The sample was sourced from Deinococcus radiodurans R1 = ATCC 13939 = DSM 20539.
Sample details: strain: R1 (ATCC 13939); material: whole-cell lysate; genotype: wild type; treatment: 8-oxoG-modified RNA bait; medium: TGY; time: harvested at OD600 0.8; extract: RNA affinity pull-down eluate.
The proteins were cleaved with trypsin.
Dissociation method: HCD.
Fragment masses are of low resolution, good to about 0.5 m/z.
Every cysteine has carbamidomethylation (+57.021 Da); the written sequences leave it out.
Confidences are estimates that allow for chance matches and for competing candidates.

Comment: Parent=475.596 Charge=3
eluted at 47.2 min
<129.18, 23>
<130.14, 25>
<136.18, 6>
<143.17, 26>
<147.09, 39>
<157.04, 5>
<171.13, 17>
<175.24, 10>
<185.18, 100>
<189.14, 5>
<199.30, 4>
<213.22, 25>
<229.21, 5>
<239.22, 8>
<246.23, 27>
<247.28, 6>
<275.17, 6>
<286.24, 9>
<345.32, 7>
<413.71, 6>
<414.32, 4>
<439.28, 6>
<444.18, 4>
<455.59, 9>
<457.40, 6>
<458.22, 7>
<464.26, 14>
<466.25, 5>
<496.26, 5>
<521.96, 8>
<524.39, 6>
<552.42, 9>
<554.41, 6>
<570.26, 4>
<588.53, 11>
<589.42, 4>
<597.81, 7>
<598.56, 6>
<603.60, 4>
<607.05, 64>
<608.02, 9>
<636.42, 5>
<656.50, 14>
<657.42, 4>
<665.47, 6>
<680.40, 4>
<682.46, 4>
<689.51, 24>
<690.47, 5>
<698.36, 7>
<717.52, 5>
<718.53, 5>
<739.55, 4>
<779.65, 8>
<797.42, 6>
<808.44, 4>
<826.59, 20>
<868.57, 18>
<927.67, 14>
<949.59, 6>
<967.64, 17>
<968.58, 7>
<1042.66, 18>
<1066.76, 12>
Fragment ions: 147.09 is y1 +K, 246.23 is y2 +V, 588.53 is y5 +NEV, 689.51 is y6 +T, 826.59 is y7 +H, 927.67 is y8 +T, 464.26 is y8++, 1042.66 is y9 +D, 521.96 is y9++, 607.05 is y11++ +GI, 656.50 is y12++ +V, 213.22 is b2 +LV, 129.18 is y1-H2O, 130.14 is y1-NH3, 457.40 is y4-NH3, 455.59 is y8-H2O++, 718.53 is b7-H2O, 185.18 is a2, 589.42 is y5 isotope, 690.47 is y6 isotope
Proposed sequence: LVGIDTHTNEVVK (0.99)
Modifications: none; Theoretical neutral mass: 1423.7671 Da; Matched intensity: 59%; Bond coverage: 9 of 12; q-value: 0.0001; Measured neutral mass: 1423.766 Da; Order not shown by the fragments: G3-I4, N9-V11